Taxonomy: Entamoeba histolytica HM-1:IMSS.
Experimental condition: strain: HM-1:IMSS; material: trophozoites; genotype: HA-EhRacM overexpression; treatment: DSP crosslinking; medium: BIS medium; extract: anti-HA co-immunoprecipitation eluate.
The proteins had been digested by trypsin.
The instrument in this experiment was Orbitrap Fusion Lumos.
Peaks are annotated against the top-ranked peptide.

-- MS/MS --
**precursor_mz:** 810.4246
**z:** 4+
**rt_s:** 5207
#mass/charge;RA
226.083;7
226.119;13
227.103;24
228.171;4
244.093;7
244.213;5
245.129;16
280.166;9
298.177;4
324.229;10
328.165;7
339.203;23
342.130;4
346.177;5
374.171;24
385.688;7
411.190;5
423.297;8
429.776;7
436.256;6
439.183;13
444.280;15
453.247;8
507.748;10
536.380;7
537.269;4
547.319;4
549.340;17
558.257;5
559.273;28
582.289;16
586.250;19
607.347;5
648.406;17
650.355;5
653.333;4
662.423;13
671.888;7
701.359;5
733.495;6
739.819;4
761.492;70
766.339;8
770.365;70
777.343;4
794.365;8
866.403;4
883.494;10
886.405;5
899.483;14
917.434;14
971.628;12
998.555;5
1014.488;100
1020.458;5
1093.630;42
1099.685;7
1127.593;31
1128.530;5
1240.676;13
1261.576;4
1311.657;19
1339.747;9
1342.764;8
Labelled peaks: 226.083: NE-H2O internal | 226.119: PQ internal | 227.103: EP internal | 244.093: NE internal | 245.129: FP internal | 280.166: PTV-H2O internal | 298.177: PTV internal | 324.229: PIL internal | 328.165: FPT-H2O internal | 339.203: b3 | 342.130: EPD internal | 346.177: FPT internal | 374.171: PEF internal | 385.688: y7++ | 423.297: PILV internal | 436.256: b4 | 439.183: EPDP internal | 453.247: PLQN internal | 507.748: y9++ | 549.340: b5 | 559.273: y5 | 582.289: PLQNE internal | 586.250: PDPEF internal | 648.406: PQPILV internal | 662.423: b6 | 733.495: a7 | 761.492: b7 | 770.365: y7 | 917.434: y8 | 971.628: b9 | 1014.488: y9 | 1099.685: b10 | 1311.657: y12 | 1342.764: b12
What it could be:
1. LPQPILVPLQNEPDPEFPTVPFPNPEEGK - 90%
Molecular formula: C151H228N34O45 | Precursor mass error: +2.9 ppm | Share of listed intensity explained: 71% | Cleavages seen: 13 of 28 | Species: Entamoeba histolytica | Measured neutral mass: 3237.669 Da | Stretches of unproven order: L1-Q3, P8-L9, N11-E12, P13-F17, P18-V20, P23-N24, P25-K29